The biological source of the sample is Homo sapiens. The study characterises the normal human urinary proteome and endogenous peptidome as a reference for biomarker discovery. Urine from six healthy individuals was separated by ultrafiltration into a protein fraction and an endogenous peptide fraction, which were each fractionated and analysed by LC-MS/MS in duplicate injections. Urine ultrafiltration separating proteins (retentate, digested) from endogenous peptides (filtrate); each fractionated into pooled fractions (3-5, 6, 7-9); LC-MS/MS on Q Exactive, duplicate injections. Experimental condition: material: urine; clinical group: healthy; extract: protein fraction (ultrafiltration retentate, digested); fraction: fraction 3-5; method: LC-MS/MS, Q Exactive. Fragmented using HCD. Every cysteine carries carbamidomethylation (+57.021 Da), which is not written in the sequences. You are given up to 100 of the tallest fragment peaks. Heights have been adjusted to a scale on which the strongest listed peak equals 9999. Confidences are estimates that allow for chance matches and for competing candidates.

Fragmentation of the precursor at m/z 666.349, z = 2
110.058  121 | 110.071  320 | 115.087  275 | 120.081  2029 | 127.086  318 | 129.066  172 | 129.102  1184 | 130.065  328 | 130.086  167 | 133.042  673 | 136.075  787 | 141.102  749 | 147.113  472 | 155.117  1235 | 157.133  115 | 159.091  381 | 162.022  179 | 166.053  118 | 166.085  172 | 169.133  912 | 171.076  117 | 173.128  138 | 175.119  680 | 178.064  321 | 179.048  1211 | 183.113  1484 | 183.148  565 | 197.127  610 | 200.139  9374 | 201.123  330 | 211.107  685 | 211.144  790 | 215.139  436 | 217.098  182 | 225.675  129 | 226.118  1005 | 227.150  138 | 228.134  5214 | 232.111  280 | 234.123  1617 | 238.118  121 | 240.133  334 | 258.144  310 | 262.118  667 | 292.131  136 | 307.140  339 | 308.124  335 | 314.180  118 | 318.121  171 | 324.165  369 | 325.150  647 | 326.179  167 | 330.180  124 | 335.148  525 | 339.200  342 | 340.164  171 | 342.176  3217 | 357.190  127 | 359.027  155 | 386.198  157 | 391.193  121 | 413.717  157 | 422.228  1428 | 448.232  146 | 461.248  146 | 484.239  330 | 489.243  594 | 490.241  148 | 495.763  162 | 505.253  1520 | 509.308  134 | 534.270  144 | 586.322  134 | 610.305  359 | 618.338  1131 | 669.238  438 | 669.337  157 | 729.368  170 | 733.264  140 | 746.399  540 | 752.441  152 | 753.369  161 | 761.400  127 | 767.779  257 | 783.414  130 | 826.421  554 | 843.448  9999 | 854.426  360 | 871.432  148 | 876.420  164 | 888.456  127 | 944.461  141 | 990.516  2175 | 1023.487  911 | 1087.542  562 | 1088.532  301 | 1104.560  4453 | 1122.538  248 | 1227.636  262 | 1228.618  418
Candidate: NINFPQLGLCR
Confidence: 99%
Modified residues: only the fixed ones | Monoisotopic mass: 1330.6816 Da | Taxon: Homo sapiens | Measured neutral mass: 1330.683 Da
Marked peaks: y(1) (175.119); y(2) (335.148); y(3) (448.232); y(4) (505.253); y(5) (618.338); y(6) (746.399); y(7) (843.448); y(7)++ (422.228); y(8) (990.516); y(8)++ (495.763); y(9) (1104.560); b(2) (228.134); b(3) (342.176); b(4) (489.243); y(2)-NH3 (318.121); y(6)-NH3 (729.368); y(7)-NH3 (826.421); y(7)-NH3++ (413.717); y(9)-NH3 (1087.542); b(2)-NH3 (211.107); b(3)-H2O (324.165); b(3)-NH3 (325.150); a(2) (200.139); a(3) (314.180); a(4) (461.248); internal PQ (226.118); internal NF-CO (234.123); internal NF (262.118); internal PQL (339.200); internal PQLGL (509.308); internal PQLGLC (669.337); immonium F (120.081); immonium C(cam) (133.042)